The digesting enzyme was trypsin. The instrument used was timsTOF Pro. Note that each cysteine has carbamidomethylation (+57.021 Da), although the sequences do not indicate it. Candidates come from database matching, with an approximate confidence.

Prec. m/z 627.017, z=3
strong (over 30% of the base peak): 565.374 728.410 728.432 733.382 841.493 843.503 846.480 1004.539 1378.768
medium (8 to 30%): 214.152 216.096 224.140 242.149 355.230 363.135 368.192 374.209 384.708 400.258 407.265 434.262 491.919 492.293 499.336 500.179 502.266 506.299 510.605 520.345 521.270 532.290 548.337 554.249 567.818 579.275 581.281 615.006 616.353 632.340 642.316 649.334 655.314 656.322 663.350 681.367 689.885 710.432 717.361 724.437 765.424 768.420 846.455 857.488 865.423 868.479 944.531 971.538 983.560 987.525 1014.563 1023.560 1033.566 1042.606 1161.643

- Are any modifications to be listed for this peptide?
  No.

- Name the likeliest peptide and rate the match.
  QILPLYFSALNNASISK, 0.99

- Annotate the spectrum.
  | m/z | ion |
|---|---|
| 434.262 | y4 |
| 733.382 | y7 |
| 846.480 | y8 |
| 1004.539 | y10 |
| 242.149 | b2 |
| 355.230 | b3 |
| 565.374 | b5 |
| 728.432 | b6 |
| 1033.566 | b9 |
| 987.525 | y10-NH3 |
| 649.334 | y12-NH3^2 |
| 224.140 | b2-H2O |
| 548.337 | b5-NH3 |
| 710.432 | b6-H2O |
| 857.488 | b7-H2O |
| 944.531 | b8-H2O |
| 214.152 | a2 |
| 374.209 | PLY internal |

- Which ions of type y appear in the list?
  y4, y7, y8 and y10.

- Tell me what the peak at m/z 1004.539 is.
  That's y10 at m/z 1004.539, in other words the last 10 residues (SALNNASISK), charge 1+.

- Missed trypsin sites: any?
  No missed sites.